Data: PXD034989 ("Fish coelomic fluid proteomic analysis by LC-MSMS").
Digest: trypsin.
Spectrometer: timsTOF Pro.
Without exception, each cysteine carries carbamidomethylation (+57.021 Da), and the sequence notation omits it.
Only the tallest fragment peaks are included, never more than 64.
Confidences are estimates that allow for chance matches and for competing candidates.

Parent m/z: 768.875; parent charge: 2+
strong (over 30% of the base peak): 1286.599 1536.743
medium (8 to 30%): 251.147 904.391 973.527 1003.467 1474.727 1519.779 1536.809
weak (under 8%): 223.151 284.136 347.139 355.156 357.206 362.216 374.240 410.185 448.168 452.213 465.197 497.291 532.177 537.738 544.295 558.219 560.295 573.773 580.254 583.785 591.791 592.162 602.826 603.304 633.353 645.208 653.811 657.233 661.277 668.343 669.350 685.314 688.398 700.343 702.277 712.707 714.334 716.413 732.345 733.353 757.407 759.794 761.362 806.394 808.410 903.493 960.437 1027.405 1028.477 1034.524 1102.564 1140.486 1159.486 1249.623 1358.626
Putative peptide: HLPWVGDGDNADIK
Reliability: 0.90
Modifications: none | Cleavages seen: 6 of 13 | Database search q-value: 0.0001 | Precursor neutral mass: 1535.735 Da | Order taken from the database: P3-W4, G6-D7, G8-D9, N10-K14
Peak assignments: 1536.743 is precursor, 1286.599 is y12, 251.147 is b2, 904.391 is y9, 1003.467 is y10, 223.151 is a2, 357.206 is y3-H2O, 633.353 is b5, 732.345 is y7, 560.295 is y5, 700.343 is y13^2, 714.334 is y7-H2O, 537.738 is b10-NH3^2